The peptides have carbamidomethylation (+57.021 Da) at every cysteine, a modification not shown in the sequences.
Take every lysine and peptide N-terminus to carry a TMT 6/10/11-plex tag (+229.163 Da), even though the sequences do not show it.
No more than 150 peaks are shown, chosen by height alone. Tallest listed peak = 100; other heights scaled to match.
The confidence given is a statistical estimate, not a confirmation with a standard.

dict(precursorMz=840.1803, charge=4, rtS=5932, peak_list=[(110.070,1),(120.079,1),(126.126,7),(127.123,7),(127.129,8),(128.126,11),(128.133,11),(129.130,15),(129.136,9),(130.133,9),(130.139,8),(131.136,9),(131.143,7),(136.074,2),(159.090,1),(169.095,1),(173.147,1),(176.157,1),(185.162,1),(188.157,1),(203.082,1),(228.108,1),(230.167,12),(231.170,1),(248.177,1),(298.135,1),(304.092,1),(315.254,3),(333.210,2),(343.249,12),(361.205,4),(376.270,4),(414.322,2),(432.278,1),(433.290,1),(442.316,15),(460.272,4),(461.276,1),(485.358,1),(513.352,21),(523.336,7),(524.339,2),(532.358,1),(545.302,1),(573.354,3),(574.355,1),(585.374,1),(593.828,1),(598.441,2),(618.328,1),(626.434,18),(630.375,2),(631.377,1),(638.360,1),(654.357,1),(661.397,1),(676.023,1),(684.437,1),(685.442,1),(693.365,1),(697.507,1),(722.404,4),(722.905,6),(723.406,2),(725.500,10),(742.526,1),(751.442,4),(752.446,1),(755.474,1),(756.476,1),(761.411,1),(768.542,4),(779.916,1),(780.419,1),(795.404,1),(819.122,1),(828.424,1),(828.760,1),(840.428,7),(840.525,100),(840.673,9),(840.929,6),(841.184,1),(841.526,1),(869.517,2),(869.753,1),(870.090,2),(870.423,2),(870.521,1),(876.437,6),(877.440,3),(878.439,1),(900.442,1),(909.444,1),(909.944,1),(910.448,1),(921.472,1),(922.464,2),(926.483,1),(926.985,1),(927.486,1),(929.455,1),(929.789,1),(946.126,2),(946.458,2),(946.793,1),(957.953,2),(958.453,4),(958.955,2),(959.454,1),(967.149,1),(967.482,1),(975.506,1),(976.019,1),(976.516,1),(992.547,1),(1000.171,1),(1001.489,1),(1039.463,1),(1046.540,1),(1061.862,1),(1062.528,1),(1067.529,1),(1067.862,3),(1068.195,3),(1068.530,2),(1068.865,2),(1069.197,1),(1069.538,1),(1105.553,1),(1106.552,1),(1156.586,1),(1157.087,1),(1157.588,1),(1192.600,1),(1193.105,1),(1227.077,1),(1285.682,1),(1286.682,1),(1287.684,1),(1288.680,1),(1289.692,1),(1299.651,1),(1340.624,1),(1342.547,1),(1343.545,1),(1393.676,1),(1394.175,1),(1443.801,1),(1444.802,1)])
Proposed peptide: MVIGMDVAASEFYRDGKYDLDFK
Estimated confidence: high
Chemical formula: C144[13C]12H240N31[15N]3O43S2 | Calculated monoisotopic mass: 3356.7394 Da | Precursor mass error: -14.1 ppm | Share of listed intensity explained: 41% | Bond coverage: 14 of 22 | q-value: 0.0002 | Protein: Gamma-enolase (Eno2, P17183) | Location: 240-262 | Neutral mass: 3356.692 Da | Residues whose order the peaks leave open: A9-R14, G16-D19
Fragment annotation: {"376.270": "y1 +K", "523.336": "y2 +F", "638.360": "y3 +D", "751.442": "y4 +L", "1443.801": "y8", "722.404": "y8^2+", "779.916": "y9^2+ +D", "1156.586": "y15^2+", "361.205": "b1 +M", "460.272": "b2 +V", "573.354": "b3 +I", "630.375": "b4 +G", "761.411": "b5 +M", "876.437": "b6 +D", "975.506": "b7 +V", "1046.540": "b8 +A", "900.442": "b14^2+", "957.953": "b15^2+ +D", "869.753": "b19^3+", "333.210": "a1", "432.278": "a2", "304.092": "internal GMD", "693.365": "internal DGKY", "120.079": "imm F", "136.074": "imm Y", "230.167": "cleaved tag", "126.126": "reporter ion", "127.123": "reporter ion", "127.129": "reporter ion", "128.126": "reporter ion", "128.133": "reporter ion", "129.130": "reporter ion", "129.136": "reporter ion", "130.133": "reporter ion", "130.139": "reporter ion", "131.136": "reporter ion", "131.143": "reporter ion", "231.170": "cleaved tag 13C", "461.276": "b2 13C", "524.339": "y2 13C", "574.355": "b3 13C", "631.377": "b4 13C", "722.905": "y8^2+ 13C", "723.406": "y8^2+ 13C2", "752.446": "y4 13C", "780.419": "y9^2+ 13C", "870.090": "b19^3+ 13C", "870.423": "b19^3+ 13C2", "877.440": "b6 13C", "878.439": "b6 13C2", "958.453": "b15^2+ 13C", "958.955": "b15^2+ 13C2", "959.454": "b15^2+ 13C3", "1157.087": "y15^2+ 13C", "1157.588": "y15^2+ 13C2", "1444.802": "y8 13C"}

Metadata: Material from Mus musculus was analysed. Conditions of this sample: run type: fraction series; material: striatum; mixed conditions: vehicle + L-dopa and sitagliptin + L-dopa; fraction: fraction 11. The sample was digested using trypsin. Acquisition: HCD on Orbitrap Exploris 240.